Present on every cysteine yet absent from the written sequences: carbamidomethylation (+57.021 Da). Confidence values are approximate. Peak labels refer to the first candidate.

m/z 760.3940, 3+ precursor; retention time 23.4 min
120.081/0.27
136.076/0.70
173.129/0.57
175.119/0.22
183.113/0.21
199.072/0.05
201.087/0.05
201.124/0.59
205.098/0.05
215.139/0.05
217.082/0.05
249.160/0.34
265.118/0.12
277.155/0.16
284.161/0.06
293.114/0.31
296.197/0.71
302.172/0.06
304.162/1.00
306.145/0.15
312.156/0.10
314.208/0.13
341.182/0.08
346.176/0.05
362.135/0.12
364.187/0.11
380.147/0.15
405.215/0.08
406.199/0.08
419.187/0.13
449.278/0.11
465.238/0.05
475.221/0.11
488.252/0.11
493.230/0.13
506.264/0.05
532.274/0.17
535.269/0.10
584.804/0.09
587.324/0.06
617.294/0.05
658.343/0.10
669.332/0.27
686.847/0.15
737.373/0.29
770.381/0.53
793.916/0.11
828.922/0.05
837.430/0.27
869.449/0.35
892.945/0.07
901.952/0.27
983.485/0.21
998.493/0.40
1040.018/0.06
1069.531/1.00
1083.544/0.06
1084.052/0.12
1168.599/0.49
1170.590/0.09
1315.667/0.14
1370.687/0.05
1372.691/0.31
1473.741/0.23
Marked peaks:
- y1 +R, 175.119
- y2 +E, 304.162
- y3 +D, 419.187
- y4 +L, 532.274
- y5 +H, 669.332
- y6 +T, 770.381
- y7 +V, 869.449
- y8 +E, 998.493
- y9 +A, 1069.531
- y9++, 535.269
- y10 +V, 1168.599
- y10++, 584.804
- y11 +F, 1315.667
- y11++, 658.343
- y12 +G, 1372.691
- y12++, 686.847
- y13 +T, 1473.741
- y13++, 737.373
- y14++ +L, 793.916
- y15++ +S, 837.430
- y16++ +E, 901.952
- y17++ +Y, 983.485
- y18++ +L, 1040.018
- y19++ +S, 1083.544
- b2 +IS, 201.124
- b3 +L, 314.208
- y15-NH3++, 828.922
- y16-H2O++, 892.945
- b2-H2O, 183.113
- b3-H2O, 296.197
- a2, 173.129
- internal ES-H2O, 199.072
- internal AE, 201.087
- internal GF, 205.098
- internal LT, 215.139
- internal ES, 217.082
- internal LY-CO, 249.160
- internal YE-CO, 265.118
- internal LY, 277.155
- internal SLT-H2O, 284.161
- internal YE, 293.114
- internal SLT, 302.172
- internal TGF, 306.145
- internal SLY-H2O, 346.176
- internal YES-H2O, 362.135
- internal SLY, 364.187
- internal YES, 380.147
- internal TGFV, 405.215
- internal LYE, 406.199
- internal SLYE, 493.230
- Imm-F, 120.081
- Imm-Y, 136.076
- y19++ isotope, 1084.052
Call: ISLYESLTGFVAEVTHLDER (0.99)
Modified residues: none
Elemental formula: C102H159N25O34
Calculated monoisotopic mass: 2278.1481 Da
Mass error: +5.3 ppm
Intensity explained: 94%
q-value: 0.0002
Taxon: Plasmodium falciparum
Measured neutral mass: 2278.160 Da

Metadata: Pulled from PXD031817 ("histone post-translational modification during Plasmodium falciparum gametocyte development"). Taxon: Plasmodium falciparum 3D7. Sample conditions: strain: 3D7; material: gametocytes; extract: acid-extracted histones, in-gel digest. Digestion of the proteins employed trypsin. Data were collected on Q Exactive Plus.